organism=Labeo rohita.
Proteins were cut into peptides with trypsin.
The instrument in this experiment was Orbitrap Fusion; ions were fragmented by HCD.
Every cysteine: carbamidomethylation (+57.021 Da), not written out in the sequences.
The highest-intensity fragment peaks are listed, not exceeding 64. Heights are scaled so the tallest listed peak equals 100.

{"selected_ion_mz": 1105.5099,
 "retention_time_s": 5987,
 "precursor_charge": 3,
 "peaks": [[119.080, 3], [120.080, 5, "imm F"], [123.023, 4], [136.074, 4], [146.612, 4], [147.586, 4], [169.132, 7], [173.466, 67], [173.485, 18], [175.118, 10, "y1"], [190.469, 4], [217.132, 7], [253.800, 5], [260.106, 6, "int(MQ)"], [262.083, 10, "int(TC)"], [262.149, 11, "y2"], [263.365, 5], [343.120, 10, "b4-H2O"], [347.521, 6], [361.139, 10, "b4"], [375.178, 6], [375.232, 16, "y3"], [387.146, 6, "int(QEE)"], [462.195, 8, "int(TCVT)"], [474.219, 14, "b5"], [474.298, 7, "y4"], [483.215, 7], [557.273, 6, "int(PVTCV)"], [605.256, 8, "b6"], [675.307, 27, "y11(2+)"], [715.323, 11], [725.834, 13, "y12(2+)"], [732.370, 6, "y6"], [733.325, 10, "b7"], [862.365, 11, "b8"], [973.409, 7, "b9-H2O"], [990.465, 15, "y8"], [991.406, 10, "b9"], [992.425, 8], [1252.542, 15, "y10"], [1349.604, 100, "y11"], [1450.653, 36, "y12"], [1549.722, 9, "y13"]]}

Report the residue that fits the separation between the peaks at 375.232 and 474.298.
Taking the difference yields 99.066, in agreement with valine (V), residue mass 99.068.

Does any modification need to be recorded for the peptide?
No reportable modification.

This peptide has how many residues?
The peptide is 29 residues long.

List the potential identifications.
DSSALMQEEIFGPVTCVTPFDEEEEVISR
P(correct): 0.99

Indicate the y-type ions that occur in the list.
y1, y2, y3, y4, y6, y8, y10, y11, y12 and y13.